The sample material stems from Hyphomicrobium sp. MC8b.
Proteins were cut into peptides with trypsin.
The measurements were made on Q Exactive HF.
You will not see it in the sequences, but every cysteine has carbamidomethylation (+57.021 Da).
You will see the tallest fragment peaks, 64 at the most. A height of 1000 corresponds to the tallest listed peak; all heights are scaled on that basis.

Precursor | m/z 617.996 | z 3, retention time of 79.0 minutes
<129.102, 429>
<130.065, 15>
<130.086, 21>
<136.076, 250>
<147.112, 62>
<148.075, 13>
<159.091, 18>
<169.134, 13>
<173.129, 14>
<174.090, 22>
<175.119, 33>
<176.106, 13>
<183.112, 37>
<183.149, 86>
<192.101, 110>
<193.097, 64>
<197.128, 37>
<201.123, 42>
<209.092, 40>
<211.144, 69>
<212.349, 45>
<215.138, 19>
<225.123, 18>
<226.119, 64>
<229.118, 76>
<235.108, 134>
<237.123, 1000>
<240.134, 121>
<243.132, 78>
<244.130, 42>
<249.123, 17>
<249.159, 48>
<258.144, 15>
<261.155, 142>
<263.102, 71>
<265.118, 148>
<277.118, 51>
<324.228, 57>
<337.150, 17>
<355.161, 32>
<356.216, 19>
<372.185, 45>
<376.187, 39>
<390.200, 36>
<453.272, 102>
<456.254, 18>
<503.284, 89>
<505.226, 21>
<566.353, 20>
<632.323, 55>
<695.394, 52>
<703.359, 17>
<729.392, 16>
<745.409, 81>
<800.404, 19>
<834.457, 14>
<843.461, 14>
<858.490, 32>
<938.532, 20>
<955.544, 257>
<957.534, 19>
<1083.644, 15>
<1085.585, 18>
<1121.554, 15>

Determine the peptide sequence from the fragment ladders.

In neutral form, the 3+ precursor at m/z 617.996 has a mass of 1850.966 Da.

Reading the y ions from the C-terminus, with water plus a proton (19.018) as the start:
y1 147.112: +128.094 = K
y2 261.155: +114.043 = N
y3 390.200: +129.045 = E
y4 503.284: +113.084 = L/I
y5 632.323: +129.039 = E
y6 745.409: +113.086 = L/I
y7 858.490: +113.081 = L/I
y8 955.544: +97.054 = P
y9 1083.644: +128.100 = K
Remainder from the last y ion to MH+: 768.33 = a gap (residues unknown)

So far the sequence reads [gap 768.33]KPLLELENK, with masses in place of the unread parts. L is written for L/I.

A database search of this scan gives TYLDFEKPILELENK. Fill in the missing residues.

Gap 768.33 -> TYLDFE (768.333)
Its calculated mass is 1850.967 Da, and the precursor gives 1850.966.

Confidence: 0.99
Fragment ions:
129.102,y(1)-H2O
130.086,y(1)-NH3
136.076,Imm-Y
147.112,y(1)
183.149,internal PI-CO
201.123,internal LD-CO
211.144,internal PI
215.138,internal LE-CO
225.123,internal LE-H2O
229.118,internal LD
235.108,internal DF-CO
237.123,a(2)
240.134,internal EK-H2O
243.132,internal LE
244.130,y(2)-NH3
249.123,internal FE-CO
258.144,internal EK
261.155,y(2)
263.102,internal DF
265.118,b(2)
277.118,internal FE
324.228,internal PIL
356.216,internal ILE
372.185,y(3)-H2O
376.187,internal LDF
390.200,y(3)
453.272,internal PILE
503.284,y(4)
505.226,internal LDFE
566.353,internal PILEL
632.323,y(5)
695.394,internal PILELE
745.409,y(6)
858.490,y(7)
938.532,y(8)-NH3
955.544,y(8)
1083.644,y(9)